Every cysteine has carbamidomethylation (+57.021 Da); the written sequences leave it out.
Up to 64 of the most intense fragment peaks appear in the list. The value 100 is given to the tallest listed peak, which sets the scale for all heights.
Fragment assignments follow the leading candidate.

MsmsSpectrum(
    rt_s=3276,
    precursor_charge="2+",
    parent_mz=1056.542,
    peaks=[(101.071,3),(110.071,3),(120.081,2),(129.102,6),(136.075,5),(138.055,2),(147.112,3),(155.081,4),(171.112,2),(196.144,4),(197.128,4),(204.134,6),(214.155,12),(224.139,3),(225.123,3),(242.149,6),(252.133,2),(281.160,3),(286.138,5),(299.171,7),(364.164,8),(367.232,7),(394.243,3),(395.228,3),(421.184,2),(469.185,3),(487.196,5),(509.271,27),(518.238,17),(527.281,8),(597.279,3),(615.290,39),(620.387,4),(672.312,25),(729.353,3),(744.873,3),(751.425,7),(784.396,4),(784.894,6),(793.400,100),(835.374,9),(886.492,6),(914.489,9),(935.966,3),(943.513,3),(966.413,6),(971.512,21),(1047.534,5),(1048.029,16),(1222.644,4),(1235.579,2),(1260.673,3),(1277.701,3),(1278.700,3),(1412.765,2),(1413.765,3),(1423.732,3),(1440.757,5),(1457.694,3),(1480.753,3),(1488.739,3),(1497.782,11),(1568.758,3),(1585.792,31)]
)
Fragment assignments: y1 = 147.112, y2 = 204.134, y3 = 364.164, y4 = 421.184, y5 = 518.238, y6 = 615.290, y7 = 672.312, y8 = 835.374, y9 = 966.413, y12 = 1235.579, y14 = 1488.739, y14++ = 744.873, y15 = 1585.792, y15++ = 793.400, y18++ = 935.966, b2 = 242.149, b3 = 299.171, b5 = 527.281, b12 = 1277.701, b13 = 1440.757, b14 = 1497.782, y1-H2O = 129.102, y15-NH3 = 1568.758, y15-NH3++ = 784.894, b2-H2O = 224.139, b2-NH3 = 225.123, b3-H2O = 281.160, b4-H2O = 394.243, b4-NH3 = 395.228, b5-H2O = 509.271, b12-NH3 = 1260.673, b13-NH3 = 1423.732, b14-NH3 = 1480.753, a1 = 101.071, a2 = 214.155, a13 = 1412.765, parent-H2O++ = 1047.534, parent-NH3++ = 1048.029, int GP = 155.081, int IG = 171.112, int GPP = 252.133, int GID = 286.138, int PPGCG = 469.185, int PPRGVL = 620.387, immonium Y = 136.075, b12 13C = 1278.700, a13 13C = 1413.765
Peptide candidates:
#1 QIGIDPPRGVLMYGPPGCGK - 0.99
Chemical formula: C93H150N26O26S2 | Cleavages seen: 14 of 19 | Protein match: 26S proteasome regulatory subunit 6B (PSMC4, P43686) | Protein positions: 193-212 | Precursor neutral mass: 2111.069 Da

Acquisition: This one is from Homo sapiens. Experimental condition: strain: HEK293; material: cells; extract: total proteome; method: SILAC labelling; fraction: 02. Enzymatic digestion was performed using trypsin. Frag. method: HCD.